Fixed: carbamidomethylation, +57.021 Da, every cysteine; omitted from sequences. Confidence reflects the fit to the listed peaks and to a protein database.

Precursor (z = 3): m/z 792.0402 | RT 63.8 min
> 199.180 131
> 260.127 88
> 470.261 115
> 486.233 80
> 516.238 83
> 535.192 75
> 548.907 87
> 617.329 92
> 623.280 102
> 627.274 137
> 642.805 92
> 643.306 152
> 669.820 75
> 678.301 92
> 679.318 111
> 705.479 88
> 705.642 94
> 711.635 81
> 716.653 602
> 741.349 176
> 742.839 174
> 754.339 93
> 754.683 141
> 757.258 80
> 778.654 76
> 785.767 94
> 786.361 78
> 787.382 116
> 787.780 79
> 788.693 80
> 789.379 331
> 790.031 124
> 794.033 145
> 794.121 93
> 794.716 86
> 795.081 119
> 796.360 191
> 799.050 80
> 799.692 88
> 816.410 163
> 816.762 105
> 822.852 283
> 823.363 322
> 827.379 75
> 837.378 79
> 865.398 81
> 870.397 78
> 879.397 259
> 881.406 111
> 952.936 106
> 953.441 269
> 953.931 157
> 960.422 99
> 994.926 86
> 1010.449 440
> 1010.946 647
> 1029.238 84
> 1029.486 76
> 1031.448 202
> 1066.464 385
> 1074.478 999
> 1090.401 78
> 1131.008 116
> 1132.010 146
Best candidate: LLQDFLCAEGHGNQELWSEK - fairly confident, 90%
Mods: only the fixed ones
Molecular formula: C104H156N28O34S
Precursor mass error: -3.0 ppm
Explained intensity: 41%
Backbone bonds with an ion: 8 of 19
Taxon: Homo sapiens
Fragment ions: y13^2 = 742.839, y14^2 = 822.852, y15^2 = 879.397, y16^2 = 952.936, y17^2 = 1010.449, y18^2 = 1074.478, y18^3 = 716.653, y19^2 = 1131.008, b4 = 470.261, b5 = 617.329, b11^2 = 642.805, y15-H2O^2 = 870.397, a2 = 199.180, prec-NH3^3 = 786.361, y17^2+i = 1010.946

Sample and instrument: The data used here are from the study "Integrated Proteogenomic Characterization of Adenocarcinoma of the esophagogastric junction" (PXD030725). Source organism: Homo sapiens. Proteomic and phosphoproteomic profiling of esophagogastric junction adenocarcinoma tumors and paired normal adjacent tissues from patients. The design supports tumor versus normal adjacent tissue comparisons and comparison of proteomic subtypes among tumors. Sample details: material: esophagogastric junction tissue. Protein cleavage by trypsin. Recorded on autoflex.